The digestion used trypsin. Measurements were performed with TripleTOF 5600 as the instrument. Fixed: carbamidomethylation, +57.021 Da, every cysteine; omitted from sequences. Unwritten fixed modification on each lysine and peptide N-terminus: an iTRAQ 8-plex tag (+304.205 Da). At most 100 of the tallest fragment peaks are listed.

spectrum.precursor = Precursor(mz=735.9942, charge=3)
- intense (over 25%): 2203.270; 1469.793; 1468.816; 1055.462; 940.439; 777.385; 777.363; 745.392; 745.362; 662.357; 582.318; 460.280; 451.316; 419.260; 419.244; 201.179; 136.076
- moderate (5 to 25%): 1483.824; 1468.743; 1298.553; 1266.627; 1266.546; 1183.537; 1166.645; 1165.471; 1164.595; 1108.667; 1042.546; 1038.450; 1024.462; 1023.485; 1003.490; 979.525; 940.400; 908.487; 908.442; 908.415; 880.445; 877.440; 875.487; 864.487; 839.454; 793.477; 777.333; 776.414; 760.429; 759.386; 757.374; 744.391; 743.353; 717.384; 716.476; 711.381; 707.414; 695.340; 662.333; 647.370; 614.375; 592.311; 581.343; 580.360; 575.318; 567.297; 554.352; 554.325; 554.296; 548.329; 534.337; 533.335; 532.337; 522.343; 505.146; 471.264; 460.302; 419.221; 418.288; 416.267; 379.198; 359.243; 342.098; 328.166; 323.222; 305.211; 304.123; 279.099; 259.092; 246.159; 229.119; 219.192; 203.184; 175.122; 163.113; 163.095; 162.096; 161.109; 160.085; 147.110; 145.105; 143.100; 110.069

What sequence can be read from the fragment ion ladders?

Precursor neutral mass is 2204.961 Da (m/z 735.9942, charge state 3+).

Starting from water plus a proton (19.018), the y series reads from the C-terminus:
y1 175.122: +156.104 = R
y2 246.159: +71.037 = A
y3 359.243: +113.084 = L/I
y4 460.280: +101.037 = T
y5 575.318: +115.038 = D
y6 662.357: +87.039 = S
y8 940.439: +278.082 = maybe D + Y, or M + M(+15.99); order not shown
y9 1055.462: +115.023 = D
y10 1183.537: +128.075 = Q
y11 1298.553: +115.016 = D
The whole peptide (MH+) lies 907.42 above the last y ion, matching a gap, not read here

b ions: N-terminus first, starting mass one proton (1.007):
b1 419.260: +418.253 = N with the terminal +304.21
b2 582.318: +163.058 = Y
b3 745.392: +163.074 = Y
b4 908.442: +163.050 = Y
b5 1023.485: +115.043 = D

So far the sequence reads NYYYDQD(278.082 Da)SDTLAR, with masses in place of the unread parts. Leu and Ile weigh the same, so both are written L.

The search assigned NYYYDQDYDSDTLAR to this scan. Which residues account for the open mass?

YD accounts for the 278.082 gap (calc. 278.090).
Its calculated mass is 2204.981 Da, and the precursor gives 2204.961.

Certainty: 99%
Interpreted peaks: {"y1": 175.122, "y2": 246.159, "y3": 359.243, "y4": 460.280, "y5": 575.318, "y6": 662.357, "y7": 777.363, "y8": 940.439, "y9": 1055.462, "y10": 1183.537, "y11": 1298.553, "b1": 419.260, "b2": 582.318, "b3": 745.392, "b4": 908.442, "b5": 1023.485, "b7": 1266.546, "y9-NH3": 1038.450, "a2": 554.325, "a3": 717.384, "Imm-Y": 136.076}